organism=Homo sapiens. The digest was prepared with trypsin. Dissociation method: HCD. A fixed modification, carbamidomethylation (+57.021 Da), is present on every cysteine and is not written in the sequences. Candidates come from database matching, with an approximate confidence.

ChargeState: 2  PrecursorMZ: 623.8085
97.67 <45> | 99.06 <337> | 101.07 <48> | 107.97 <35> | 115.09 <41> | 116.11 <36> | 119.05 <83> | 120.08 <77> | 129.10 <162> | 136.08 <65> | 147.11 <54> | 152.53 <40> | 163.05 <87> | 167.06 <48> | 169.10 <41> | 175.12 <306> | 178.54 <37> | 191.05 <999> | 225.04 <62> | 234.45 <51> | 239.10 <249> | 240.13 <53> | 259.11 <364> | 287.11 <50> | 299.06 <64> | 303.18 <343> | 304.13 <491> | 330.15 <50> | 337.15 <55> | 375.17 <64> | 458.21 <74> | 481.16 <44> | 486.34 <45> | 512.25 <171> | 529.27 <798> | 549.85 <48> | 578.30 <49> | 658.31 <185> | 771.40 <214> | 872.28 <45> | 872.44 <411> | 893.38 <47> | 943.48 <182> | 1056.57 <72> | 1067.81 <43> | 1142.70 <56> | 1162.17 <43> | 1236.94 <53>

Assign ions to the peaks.
101.07 [Imm-Q], 163.05 [a1], 175.12 [y1], 191.05 [b1], 240.13 [b2-CH4SO], 303.18 [y2], 304.13 [b2], 375.17 [b3], 458.21 [b4-H2O], 512.25 [y4-NH3], 529.27 [y4], 658.31 [y5], 771.40 [y6], 872.44 [y7], 943.48 [y8], 1056.57 [y9]

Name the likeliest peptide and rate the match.
(carb)-M(ox)LATLEPEQR (prob. 99%)

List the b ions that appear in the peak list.
b1, b2 and b3.

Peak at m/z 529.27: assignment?
The annotation at m/z 529.27 is y4, which stands for the last 4 residues (PEQR), charge 1+.

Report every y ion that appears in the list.
y1, y2, y4, y5, y6, y7, y8 and y9.